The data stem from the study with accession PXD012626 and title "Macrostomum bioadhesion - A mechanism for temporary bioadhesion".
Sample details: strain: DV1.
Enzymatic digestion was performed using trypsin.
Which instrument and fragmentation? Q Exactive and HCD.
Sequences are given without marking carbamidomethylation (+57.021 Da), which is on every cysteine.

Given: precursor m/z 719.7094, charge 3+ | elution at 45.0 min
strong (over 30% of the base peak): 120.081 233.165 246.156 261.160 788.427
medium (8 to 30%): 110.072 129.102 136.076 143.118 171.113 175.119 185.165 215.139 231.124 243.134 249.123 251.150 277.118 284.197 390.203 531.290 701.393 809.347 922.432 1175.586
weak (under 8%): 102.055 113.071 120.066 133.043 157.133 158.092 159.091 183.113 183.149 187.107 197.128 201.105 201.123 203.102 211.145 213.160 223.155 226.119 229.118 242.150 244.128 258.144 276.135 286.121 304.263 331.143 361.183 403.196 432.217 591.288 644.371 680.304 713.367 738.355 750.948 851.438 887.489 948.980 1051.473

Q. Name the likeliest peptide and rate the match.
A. IFEVDKHIGCAVSGLVADAR
Estimated confidence: confident
Could also be: -

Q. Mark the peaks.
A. [(120.081, "imm F"), (246.156, "y2"), (233.165, "a2"), (788.427, "y8"), (261.160, "b2"), (143.118, "int(IG-28)"), (175.119, "y1"), (110.072, "imm H"), (277.118, "int(FE)"), (171.113, "int(IG)"), (185.165, "int(LV-28)"), (249.123, "int(FE-28)"), (1175.586, "y12"), (531.290, "y5"), (701.393, "y7"), (390.203, "b3"), (251.150, "int(HI)"), (284.197, "int(LVA)"), (713.367, "y14^2"), (432.217, "y4"), (213.160, "int(LV)"), (223.155, "int(HI-28)"), (887.489, "y9"), (201.123, "int(EV-28)"), (591.288, "b10-18^2"), (244.128, "int(DK)"), (258.144, "int(AVS)"), (102.055, "imm E"), (644.371, "y6"), (133.043, "imm C(cam)"), (361.183, "y3"), (229.118, "int(EV)"), (158.092, "y1-17"), (187.107, "int(VS)"), (851.438, "b7-18"), (331.143, "int(IGC)"), (948.980, "y18^2")]